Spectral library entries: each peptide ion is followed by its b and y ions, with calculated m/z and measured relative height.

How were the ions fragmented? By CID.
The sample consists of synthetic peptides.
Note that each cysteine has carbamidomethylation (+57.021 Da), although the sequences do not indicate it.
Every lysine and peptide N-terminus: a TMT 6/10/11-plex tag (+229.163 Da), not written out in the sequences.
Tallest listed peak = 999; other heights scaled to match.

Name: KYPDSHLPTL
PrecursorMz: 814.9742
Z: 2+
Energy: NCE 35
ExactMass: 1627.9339
ions:
  - {mz: 330.202, intensity: 40, assignment: "y3"}
  - {mz: 443.286, intensity: 20, assignment: "y4"}
  - {mz: 525.305, intensity: 20, assignment: "b5(2+)"}
  - {mz: 580.345, intensity: 150, assignment: "y5"}
  - {mz: 587.428, intensity: 30, assignment: "b1"}
  - {mz: 593.835, intensity: 529, assignment: "b6(2+)"}
  - {mz: 650.377, intensity: 999, assignment: "b7(2+)"}
  - {mz: 667.377, intensity: 60, assignment: "y6"}
  - {mz: 698.903, intensity: 30, assignment: "b8(2+)"}
  - {mz: 749.427, intensity: 60, assignment: "b9(2+)"}
  - {mz: 750.491, intensity: 40, assignment: "b2"}
  - {mz: 782.404, intensity: 20, assignment: "y7"}
  - {mz: 879.457, intensity: 10, assignment: "y8"}
  - {mz: 962.571, intensity: 180, assignment: "b4"}
  - {mz: 1042.520, intensity: 10, assignment: "y9"}
  - {mz: 1049.603, intensity: 20, assignment: "b5"}
  - {mz: 1186.662, intensity: 40, assignment: "b6"}
  - {mz: 1299.746, intensity: 120, assignment: "b7"}

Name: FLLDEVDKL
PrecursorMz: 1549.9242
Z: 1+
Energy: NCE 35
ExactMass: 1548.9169
ions:
  - {mz: 489.360, intensity: 390, assignment: "y2"}
  - {mz: 490.323, intensity: 90, assignment: "b2"}
  - {mz: 603.407, intensity: 80, assignment: "b3"}
  - {mz: 604.387, intensity: 100, assignment: "y3"}
  - {mz: 703.455, intensity: 110, assignment: "y4"}
  - {mz: 718.434, intensity: 539, assignment: "b4"}
  - {mz: 832.498, intensity: 490, assignment: "y5"}
  - {mz: 847.476, intensity: 310, assignment: "b5"}
  - {mz: 946.545, intensity: 220, assignment: "b6"}
  - {mz: 947.525, intensity: 140, assignment: "y6"}
  - {mz: 1060.609, intensity: 140, assignment: "y7"}
  - {mz: 1061.572, intensity: 979, assignment: "b7"}
  - {mz: 1173.693, intensity: 190, assignment: "y8"}
  - {mz: 1418.830, intensity: 999, assignment: "b8"}

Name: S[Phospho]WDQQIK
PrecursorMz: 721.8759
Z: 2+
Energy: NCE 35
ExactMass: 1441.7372
ions:
  - {mz: 376.276, intensity: 509, assignment: "y1"}
  - {mz: 397.169, intensity: 130, assignment: "b1"}
  - {mz: 489.360, intensity: 250, assignment: "y2"}
  - {mz: 583.248, intensity: 20, assignment: "b2"}
  - {mz: 617.418, intensity: 190, assignment: "y3"}
  - {mz: 698.275, intensity: 829, assignment: "b3"}
  - {mz: 745.477, intensity: 999, assignment: "y4"}
  - {mz: 826.333, intensity: 120, assignment: "b4"}
  - {mz: 860.504, intensity: 150, assignment: "y5"}
  - {mz: 954.392, intensity: 130, assignment: "b5"}
  - {mz: 1046.583, intensity: 350, assignment: "y6"}
  - {mz: 1067.476, intensity: 290, assignment: "b6"}

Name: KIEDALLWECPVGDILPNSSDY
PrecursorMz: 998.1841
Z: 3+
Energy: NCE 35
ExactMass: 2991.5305
ions:
  - {mz: 472.794, intensity: 30, assignment: "b4(2+)"}
  - {mz: 508.313, intensity: 30, assignment: "b5(2+)"}
  - {mz: 564.855, intensity: 70, assignment: "b6(2+)"}
  - {mz: 621.397, intensity: 140, assignment: "b7(2+)"}
  - {mz: 682.268, intensity: 290, assignment: "y6"}
  - {mz: 700.512, intensity: 10, assignment: "b2"}
  - {mz: 714.437, intensity: 100, assignment: "b8(2+)"}
  - {mz: 778.958, intensity: 170, assignment: "b9(2+)"}
  - {mz: 795.352, intensity: 110, assignment: "y7"}
  - {mz: 858.973, intensity: 110, assignment: "b10(2+)"}
  - {mz: 907.500, intensity: 50, assignment: "b11(2+)"}
  - {mz: 908.436, intensity: 50, assignment: "y8"}
  - {mz: 944.582, intensity: 10, assignment: "b4"}
  - {mz: 957.034, intensity: 160, assignment: "b12(2+)"}
  - {mz: 985.545, intensity: 10, assignment: "b13(2+)"}
  - {mz: 1043.058, intensity: 40, assignment: "b14(2+)"}
  - {mz: 1080.484, intensity: 50, assignment: "y10"}
  - {mz: 1099.600, intensity: 260, assignment: "b15(2+)"}
  - {mz: 1156.142, intensity: 999, assignment: "b16(2+)"}
  - {mz: 1261.690, intensity: 20, assignment: "b18(2+)"}
  - {mz: 1276.606, intensity: 30, assignment: "y12"}
  - {mz: 1305.206, intensity: 10, assignment: "b19(2+)"}
  - {mz: 1348.722, intensity: 10, assignment: "b20(2+)"}
  - {mz: 1436.636, intensity: 30, assignment: "y13"}
  - {mz: 1565.679, intensity: 20, assignment: "y14"}
  - {mz: 1751.758, intensity: 20, assignment: "y15"}

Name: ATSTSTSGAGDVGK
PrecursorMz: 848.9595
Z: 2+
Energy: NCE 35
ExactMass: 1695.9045
ions:
  - {mz: 301.207, intensity: 64, assignment: "b1"}
  - {mz: 376.276, intensity: 213, assignment: "y1"}
  - {mz: 402.255, intensity: 128, assignment: "b2"}
  - {mz: 416.740, intensity: 21, assignment: "y7(2+)"}
  - {mz: 433.297, intensity: 255, assignment: "y2"}
  - {mz: 460.256, intensity: 21, assignment: "y8(2+)"}
  - {mz: 489.287, intensity: 128, assignment: "b3"}
  - {mz: 532.366, intensity: 978, assignment: "y3"}
  - {mz: 554.296, intensity: 42, assignment: "y10(2+)"}
  - {mz: 590.335, intensity: 128, assignment: "b4"}
  - {mz: 604.820, intensity: 64, assignment: "y11(2+)"}
  - {mz: 647.393, intensity: 106, assignment: "y4"}
  - {mz: 648.336, intensity: 42, assignment: "y12(2+)"}
  - {mz: 677.367, intensity: 106, assignment: "b5"}
  - {mz: 698.859, intensity: 106, assignment: "y13(2+)"}
  - {mz: 704.414, intensity: 255, assignment: "y5"}
  - {mz: 775.451, intensity: 234, assignment: "y6"}
  - {mz: 778.414, intensity: 340, assignment: "b6"}
  - {mz: 832.473, intensity: 489, assignment: "y7"}
  - {mz: 865.446, intensity: 255, assignment: "b7"}
  - {mz: 919.505, intensity: 298, assignment: "y8"}
  - {mz: 922.468, intensity: 85, assignment: "b8"}
  - {mz: 993.505, intensity: 234, assignment: "b9"}
  - {mz: 1020.552, intensity: 191, assignment: "y9"}
  - {mz: 1050.526, intensity: 170, assignment: "b10"}
  - {mz: 1107.584, intensity: 128, assignment: "y10"}
  - {mz: 1165.553, intensity: 999, assignment: "b11"}
  - {mz: 1208.632, intensity: 85, assignment: "y11"}
  - {mz: 1264.622, intensity: 319, assignment: "b12"}
  - {mz: 1295.664, intensity: 191, assignment: "y12"}
  - {mz: 1321.643, intensity: 149, assignment: "b13"}
  - {mz: 1396.712, intensity: 191, assignment: "y13"}

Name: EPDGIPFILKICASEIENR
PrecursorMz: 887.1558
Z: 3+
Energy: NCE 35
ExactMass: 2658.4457
ions:
  - {mz: 289.162, intensity: 90, assignment: "y2"}
  - {mz: 359.213, intensity: 280, assignment: "b1"}
  - {mz: 418.204, intensity: 20, assignment: "y3"}
  - {mz: 456.266, intensity: 20, assignment: "b2"}
  - {mz: 489.719, intensity: 10, assignment: "y8(2+)"}
  - {mz: 531.289, intensity: 100, assignment: "y4"}
  - {mz: 571.292, intensity: 480, assignment: "b3"}
  - {mz: 628.314, intensity: 90, assignment: "b4"}
  - {mz: 660.331, intensity: 20, assignment: "y5"}
  - {mz: 724.890, intensity: 80, assignment: "y10(2+)"}
  - {mz: 741.398, intensity: 260, assignment: "b5"}
  - {mz: 747.363, intensity: 60, assignment: "y6"}
  - {mz: 781.432, intensity: 100, assignment: "y11(2+)"}
  - {mz: 784.976, intensity: 340, assignment: "b10(2+)"}
  - {mz: 818.400, intensity: 70, assignment: "y7"}
  - {mz: 838.451, intensity: 70, assignment: "b6"}
  - {mz: 841.518, intensity: 210, assignment: "b11(2+)"}
  - {mz: 911.508, intensity: 20, assignment: "y13(2+)"}
  - {mz: 921.534, intensity: 90, assignment: "b12(2+)"}
  - {mz: 957.052, intensity: 30, assignment: "b13(2+)"}
  - {mz: 960.035, intensity: 529, assignment: "y14(2+)"}
  - {mz: 978.431, intensity: 160, assignment: "y8"}
  - {mz: 985.519, intensity: 60, assignment: "b7"}
  - {mz: 1000.568, intensity: 40, assignment: "b14(2+)"}
  - {mz: 1016.577, intensity: 30, assignment: "y15(2+)"}
  - {mz: 1045.088, intensity: 999, assignment: "y16(2+)"}
  - {mz: 1065.089, intensity: 280, assignment: "b15(2+)"}
  - {mz: 1091.515, intensity: 160, assignment: "y9"}
  - {mz: 1098.603, intensity: 40, assignment: "b8"}
  - {mz: 1102.601, intensity: 70, assignment: "y17(2+)"}
  - {mz: 1121.631, intensity: 130, assignment: "b16(2+)"}
  - {mz: 1151.127, intensity: 989, assignment: "y18(2+)"}
  - {mz: 1186.153, intensity: 440, assignment: "b17(2+)"}
  - {mz: 1211.687, intensity: 50, assignment: "b9"}
  - {mz: 1243.174, intensity: 200, assignment: "b18(2+)"}
  - {mz: 1448.773, intensity: 50, assignment: "y10"}
  - {mz: 1561.857, intensity: 30, assignment: "y11"}
  - {mz: 1674.941, intensity: 10, assignment: "y12"}
  - {mz: 1919.062, intensity: 20, assignment: "y14"}

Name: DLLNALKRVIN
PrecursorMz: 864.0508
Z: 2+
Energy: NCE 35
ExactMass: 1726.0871
ions:
  - {mz: 345.197, intensity: 100, assignment: "b1"}
  - {mz: 458.281, intensity: 70, assignment: "b2"}
  - {mz: 501.314, intensity: 20, assignment: "y4"}
  - {mz: 571.365, intensity: 80, assignment: "b3"}
  - {mz: 578.872, intensity: 10, assignment: "y8(2+)"}
  - {mz: 613.897, intensity: 30, assignment: "b7(2+)"}
  - {mz: 635.414, intensity: 20, assignment: "y9(2+)"}
  - {mz: 685.408, intensity: 80, assignment: "b4"}
  - {mz: 691.948, intensity: 999, assignment: "b8(2+)"}
  - {mz: 741.482, intensity: 659, assignment: "b9(2+)"}
  - {mz: 756.445, intensity: 60, assignment: "b5"}
  - {mz: 798.024, intensity: 559, assignment: "b10(2+)"}
  - {mz: 869.529, intensity: 30, assignment: "b6"}
  - {mz: 971.656, intensity: 30, assignment: "y6"}
  - {mz: 1042.693, intensity: 30, assignment: "y7"}
  - {mz: 1156.736, intensity: 50, assignment: "y8"}
  - {mz: 1226.787, intensity: 50, assignment: "b7"}
  - {mz: 1269.820, intensity: 30, assignment: "y9"}
  - {mz: 1382.905, intensity: 40, assignment: "y10"}
  - {mz: 1481.957, intensity: 20, assignment: "b9"}

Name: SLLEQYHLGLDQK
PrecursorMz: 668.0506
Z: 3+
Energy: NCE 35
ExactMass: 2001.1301
ions:
  - {mz: 376.276, intensity: 291, assignment: "y1"}
  - {mz: 430.286, intensity: 83, assignment: "b2"}
  - {mz: 451.779, intensity: 83, assignment: "y6(2+)"}
  - {mz: 504.334, intensity: 416, assignment: "y2"}
  - {mz: 520.309, intensity: 208, assignment: "y7(2+)"}
  - {mz: 543.370, intensity: 83, assignment: "b3"}
  - {mz: 550.801, intensity: 999, assignment: "b7(2+)"}
  - {mz: 601.840, intensity: 42, assignment: "y8(2+)"}
  - {mz: 607.343, intensity: 500, assignment: "b8(2+)"}
  - {mz: 619.361, intensity: 291, assignment: "y3"}
  - {mz: 635.853, intensity: 500, assignment: "b9(2+)"}
  - {mz: 672.413, intensity: 42, assignment: "b4"}
  - {mz: 692.395, intensity: 208, assignment: "b10(2+)"}
  - {mz: 730.391, intensity: 166, assignment: "y10(2+)"}
  - {mz: 732.445, intensity: 166, assignment: "y4"}
  - {mz: 749.909, intensity: 291, assignment: "b11(2+)"}
  - {mz: 789.467, intensity: 874, assignment: "y5"}
  - {mz: 800.472, intensity: 208, assignment: "b5"}
  - {mz: 813.938, intensity: 125, assignment: "b12(2+)"}
  - {mz: 902.551, intensity: 333, assignment: "y6"}
  - {mz: 963.535, intensity: 416, assignment: "b6"}
  - {mz: 1100.594, intensity: 42, assignment: "b7"}

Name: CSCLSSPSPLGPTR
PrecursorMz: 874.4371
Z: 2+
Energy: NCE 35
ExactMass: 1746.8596
ions:
  - {mz: 373.219, intensity: 50, assignment: "y3"}
  - {mz: 390.201, intensity: 250, assignment: "b1"}
  - {mz: 412.735, intensity: 120, assignment: "y8(2+)"}
  - {mz: 430.241, intensity: 170, assignment: "y4"}
  - {mz: 477.233, intensity: 140, assignment: "b2"}
  - {mz: 543.325, intensity: 40, assignment: "y5"}
  - {mz: 636.324, intensity: 30, assignment: "y12(2+)"}
  - {mz: 637.264, intensity: 500, assignment: "b3"}
  - {mz: 640.378, intensity: 350, assignment: "y6"}
  - {mz: 679.840, intensity: 20, assignment: "y13(2+)"}
  - {mz: 727.410, intensity: 120, assignment: "y7"}
  - {mz: 750.348, intensity: 599, assignment: "b4"}
  - {mz: 824.462, intensity: 999, assignment: "y8"}
  - {mz: 837.380, intensity: 729, assignment: "b5"}
  - {mz: 911.495, intensity: 579, assignment: "y9"}
  - {mz: 924.412, intensity: 719, assignment: "b6"}
  - {mz: 998.527, intensity: 769, assignment: "y10"}
  - {mz: 1021.464, intensity: 30, assignment: "b7"}
  - {mz: 1108.496, intensity: 589, assignment: "b8"}
  - {mz: 1111.611, intensity: 390, assignment: "y11"}
  - {mz: 1205.549, intensity: 20, assignment: "b9"}
  - {mz: 1271.641, intensity: 260, assignment: "y12"}
  - {mz: 1318.633, intensity: 390, assignment: "b10"}
  - {mz: 1358.673, intensity: 539, assignment: "y13"}
  - {mz: 1375.655, intensity: 220, assignment: "b11"}
  - {mz: 1573.755, intensity: 120, assignment: "b13"}

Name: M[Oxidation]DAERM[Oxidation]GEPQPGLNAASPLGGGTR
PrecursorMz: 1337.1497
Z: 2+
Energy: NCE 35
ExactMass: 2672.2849
ions:
  - {mz: 991.497, intensity: 125, assignment: "y20(2+)"}
  - {mz: 1091.537, intensity: 999, assignment: "y22(2+)"}
  - {mz: 1181.513, intensity: 250, assignment: "b8"}
  - {mz: 1492.787, intensity: 624, assignment: "y16"}

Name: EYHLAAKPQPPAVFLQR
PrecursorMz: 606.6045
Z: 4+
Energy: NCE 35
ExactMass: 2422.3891
ions:
  - {mz: 330.171, intensity: 300, assignment: "b3(2+)"}
  - {mz: 331.703, intensity: 20, assignment: "y5(2+)"}
  - {mz: 359.213, intensity: 60, assignment: "b1"}
  - {mz: 386.713, intensity: 250, assignment: "b4(2+)"}
  - {mz: 416.262, intensity: 100, assignment: "y3"}
  - {mz: 422.232, intensity: 220, assignment: "b5(2+)"}
  - {mz: 424.589, intensity: 999, assignment: "b7(3+)"}
  - {mz: 456.940, intensity: 60, assignment: "b8(3+)"}
  - {mz: 457.750, intensity: 120, assignment: "b6(2+)"}
  - {mz: 464.274, intensity: 849, assignment: "y8(2+)"}
  - {mz: 499.626, intensity: 989, assignment: "b9(3+)"}
  - {mz: 503.975, intensity: 20, assignment: "y11(3+)"}
  - {mz: 522.276, intensity: 100, assignment: "b2"}
  - {mz: 528.303, intensity: 40, assignment: "y9(2+)"}
  - {mz: 531.977, intensity: 150, assignment: "b10(3+)"}
  - {mz: 563.330, intensity: 100, assignment: "y4"}
  - {mz: 564.328, intensity: 50, assignment: "b11(3+)"}
  - {mz: 576.830, intensity: 170, assignment: "y10(2+)"}
  - {mz: 588.007, intensity: 120, assignment: "b12(3+)"}
  - {mz: 589.028, intensity: 90, assignment: "y14(3+)"}
  - {mz: 621.029, intensity: 60, assignment: "b13(3+)"}
  - {mz: 636.379, intensity: 529, assignment: "b7(2+)"}
  - {mz: 659.335, intensity: 260, assignment: "b3"}
  - {mz: 662.398, intensity: 60, assignment: "y5"}
  - {mz: 670.052, intensity: 40, assignment: "b14(3+)"}
  - {mz: 684.906, intensity: 30, assignment: "b8(2+)"}
  - {mz: 689.068, intensity: 120, assignment: "y16(3+)"}
  - {mz: 707.747, intensity: 10, assignment: "b15(3+)"}
  - {mz: 733.436, intensity: 60, assignment: "y6"}
  - {mz: 748.935, intensity: 869, assignment: "b9(2+)"}
  - {mz: 750.433, intensity: 80, assignment: "b16(3+)"}
  - {mz: 755.459, intensity: 130, assignment: "y11(2+)"}
  - {mz: 772.419, intensity: 20, assignment: "b4"}
  - {mz: 790.977, intensity: 290, assignment: "y12(2+)"}
  - {mz: 826.496, intensity: 519, assignment: "y13(2+)"}
  - {mz: 830.488, intensity: 320, assignment: "y7"}
  - {mz: 843.456, intensity: 20, assignment: "b5"}
  - {mz: 881.506, intensity: 20, assignment: "b12(2+)"}
  - {mz: 883.038, intensity: 90, assignment: "y14(2+)"}
  - {mz: 927.541, intensity: 370, assignment: "y8"}
  - {mz: 931.040, intensity: 10, assignment: "b13(2+)"}
  - {mz: 1055.600, intensity: 20, assignment: "y9"}
  - {mz: 1152.652, intensity: 180, assignment: "y10"}

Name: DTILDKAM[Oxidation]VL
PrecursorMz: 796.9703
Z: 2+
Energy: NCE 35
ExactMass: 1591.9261
ions:
  - {mz: 345.197, intensity: 130, assignment: "b1"}
  - {mz: 446.245, intensity: 60, assignment: "b2"}
  - {mz: 559.329, intensity: 120, assignment: "b3"}
  - {mz: 572.853, intensity: 170, assignment: "b6(2+)"}
  - {mz: 608.371, intensity: 270, assignment: "b7(2+)"}
  - {mz: 624.875, intensity: 10, assignment: "y9(2+)"}
  - {mz: 672.413, intensity: 230, assignment: "b4"}
  - {mz: 681.889, intensity: 549, assignment: "b8(2+)"}
  - {mz: 731.423, intensity: 999, assignment: "b9(2+)"}
  - {mz: 787.440, intensity: 909, assignment: "b5"}
  - {mz: 806.501, intensity: 260, assignment: "y5"}
  - {mz: 921.528, intensity: 70, assignment: "y6"}
  - {mz: 1034.612, intensity: 80, assignment: "y7"}
  - {mz: 1144.698, intensity: 20, assignment: "b6"}
  - {mz: 1147.696, intensity: 40, assignment: "y8"}
  - {mz: 1215.735, intensity: 40, assignment: "b7"}
  - {mz: 1248.744, intensity: 80, assignment: "y9"}
  - {mz: 1362.770, intensity: 10, assignment: "b8"}

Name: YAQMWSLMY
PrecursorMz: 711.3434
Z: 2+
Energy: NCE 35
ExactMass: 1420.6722
ions:
  - {mz: 313.122, intensity: 379, assignment: "y2"}
  - {mz: 426.206, intensity: 34, assignment: "y3"}
  - {mz: 513.238, intensity: 172, assignment: "y4"}
  - {mz: 592.329, intensity: 103, assignment: "b3"}
  - {mz: 699.317, intensity: 103, assignment: "y5"}
  - {mz: 723.370, intensity: 138, assignment: "b4"}
  - {mz: 830.358, intensity: 34, assignment: "y6"}
  - {mz: 909.449, intensity: 379, assignment: "b5"}
  - {mz: 996.481, intensity: 172, assignment: "b6"}
  - {mz: 1109.565, intensity: 999, assignment: "b7"}
  - {mz: 1240.606, intensity: 34, assignment: "b8"}

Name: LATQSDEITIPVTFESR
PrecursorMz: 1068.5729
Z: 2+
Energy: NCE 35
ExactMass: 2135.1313
ions:
  - {mz: 343.254, intensity: 80, assignment: "b1"}
  - {mz: 391.194, intensity: 10, assignment: "y3"}
  - {mz: 414.291, intensity: 20, assignment: "b2"}
  - {mz: 515.339, intensity: 130, assignment: "b3"}
  - {mz: 538.262, intensity: 70, assignment: "y4"}
  - {mz: 639.310, intensity: 30, assignment: "y5"}
  - {mz: 643.398, intensity: 120, assignment: "b4"}
  - {mz: 646.348, intensity: 20, assignment: "y11(2+)"}
  - {mz: 730.430, intensity: 40, assignment: "b5"}
  - {mz: 738.378, intensity: 40, assignment: "y6"}
  - {mz: 747.378, intensity: 30, assignment: "y13(2+)"}
  - {mz: 811.407, intensity: 70, assignment: "y14(2+)"}
  - {mz: 835.431, intensity: 999, assignment: "y7"}
  - {mz: 845.457, intensity: 569, assignment: "b6"}
  - {mz: 861.931, intensity: 150, assignment: "y15(2+)"}
  - {mz: 948.515, intensity: 140, assignment: "y8"}
  - {mz: 974.499, intensity: 280, assignment: "b7"}
  - {mz: 1049.563, intensity: 240, assignment: "y9"}
  - {mz: 1087.583, intensity: 200, assignment: "b8"}
  - {mz: 1162.647, intensity: 140, assignment: "y10"}
  - {mz: 1188.631, intensity: 290, assignment: "b9"}
  - {mz: 1291.689, intensity: 370, assignment: "y11"}
  - {mz: 1301.715, intensity: 390, assignment: "b10"}
  - {mz: 1398.768, intensity: 30, assignment: "b11"}
  - {mz: 1406.716, intensity: 50, assignment: "y12"}
  - {mz: 1493.748, intensity: 140, assignment: "y13"}
  - {mz: 1497.836, intensity: 110, assignment: "b12"}
  - {mz: 1621.807, intensity: 140, assignment: "y14"}
  - {mz: 1722.854, intensity: 130, assignment: "y15"}
  - {mz: 1793.892, intensity: 170, assignment: "y16"}
  - {mz: 1874.995, intensity: 10, assignment: "b15"}